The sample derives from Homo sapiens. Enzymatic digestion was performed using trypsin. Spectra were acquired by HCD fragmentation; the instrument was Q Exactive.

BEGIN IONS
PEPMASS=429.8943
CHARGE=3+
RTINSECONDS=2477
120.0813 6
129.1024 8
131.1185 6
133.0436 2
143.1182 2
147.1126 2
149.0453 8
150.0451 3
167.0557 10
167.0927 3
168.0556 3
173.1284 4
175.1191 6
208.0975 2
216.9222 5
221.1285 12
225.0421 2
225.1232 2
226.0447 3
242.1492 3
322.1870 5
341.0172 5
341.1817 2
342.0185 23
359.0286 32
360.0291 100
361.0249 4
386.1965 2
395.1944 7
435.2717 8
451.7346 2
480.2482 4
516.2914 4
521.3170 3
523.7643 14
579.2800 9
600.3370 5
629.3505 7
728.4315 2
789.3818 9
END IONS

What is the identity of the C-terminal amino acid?
It is arginine (R).

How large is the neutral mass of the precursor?
The neutral mass is 1286.661 Da, from (m/z − 1.00728) × 3.

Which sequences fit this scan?
LQSGIC[+57.0215]H[+57.0215]LFR
P(correct): 0.90

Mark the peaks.
120.0813 (imm(F)) | 133.0436 (imm(C(cam))) | 175.1191 (y1) | 225.1232 (b2-NH3) | 242.1492 (b2) | 322.1870 (y2) | 395.1944 (y5++) | 435.2717 (y3) | 451.7346 (y6++) | 480.2482 (y7++) | 523.7643 (y8++) | 579.2800 (y9-NH3++) | 629.3505 (y4) | 789.3818 (y5)

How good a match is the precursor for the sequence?
We calculate m/z 429.8924, so the error is +4.4 ppm.

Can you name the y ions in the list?
y1, y2, y3, y4, y5, y6, y7 and y8.